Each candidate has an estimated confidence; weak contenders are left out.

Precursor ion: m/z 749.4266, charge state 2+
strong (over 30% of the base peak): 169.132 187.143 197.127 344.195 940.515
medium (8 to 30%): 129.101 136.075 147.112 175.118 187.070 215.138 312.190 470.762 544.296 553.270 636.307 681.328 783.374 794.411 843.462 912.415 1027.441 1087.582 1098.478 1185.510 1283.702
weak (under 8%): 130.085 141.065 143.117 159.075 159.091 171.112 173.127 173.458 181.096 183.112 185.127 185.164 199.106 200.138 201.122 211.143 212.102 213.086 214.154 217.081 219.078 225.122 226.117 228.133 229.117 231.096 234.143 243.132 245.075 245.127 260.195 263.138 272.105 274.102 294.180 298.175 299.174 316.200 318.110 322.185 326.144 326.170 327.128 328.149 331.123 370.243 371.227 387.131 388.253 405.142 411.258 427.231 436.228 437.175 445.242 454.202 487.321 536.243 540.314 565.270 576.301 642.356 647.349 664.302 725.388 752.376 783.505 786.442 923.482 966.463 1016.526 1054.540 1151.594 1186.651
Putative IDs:
  TLPVFPGGNQVQIK (high, 99%)
PTMs: none
Molecular formula: C69H112N18O19
Mass error: +2.4 ppm
Bonds covered: 10 of 13
Residues whose order the peaks leave open: T1-L2, G8-Q10
Peak assignments: 129.101 [y1-H2O]; 130.085 [y1-NH3]; 147.112 [y1]; 187.143 [a2]; 197.127 [b2-H2O]; 200.138 [internal-QV-CO]; 211.143 [internal-LP]; 212.102 [internal-PGG]; 215.138 [b2]; 228.133 [internal-QV]; 245.127 [internal-FP]; 260.195 [y2]; 294.180 [b3-H2O]; 312.190 [b3]; 326.144 [internal-PGGN]; 344.195 [internal-PVF]; 370.243 [y3-H2O]; 371.227 [y3-NH3]; 388.253 [y3]; 411.258 [b4]; 454.202 [internal-PGGNQ]; 470.762 [y9++]; 487.321 [y4]; 540.314 [b5-H2O]; 544.296 [y10++]; 553.270 [internal-PGGNQV]; 642.356 [y12++]; 786.442 [y7]; 843.462 [y8]; 923.482 [y9-NH3]; 940.515 [y9]; 1087.582 [y10]; 1186.651 [y11]; 1283.702 [y12]

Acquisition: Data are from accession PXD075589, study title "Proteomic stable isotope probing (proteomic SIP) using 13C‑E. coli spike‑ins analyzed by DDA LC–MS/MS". Conditions of this sample: organism: mouse gut microbiome with Escherichia coli spike-in; material: feces peptides spiked with E. coli peptides; treatment: 13C-labeled E. coli peptide spike-in; dose: 50 atom% 13C. Enzyme: trypsin. Instrument and fragmentation method: Orbitrap Fusion, HCD.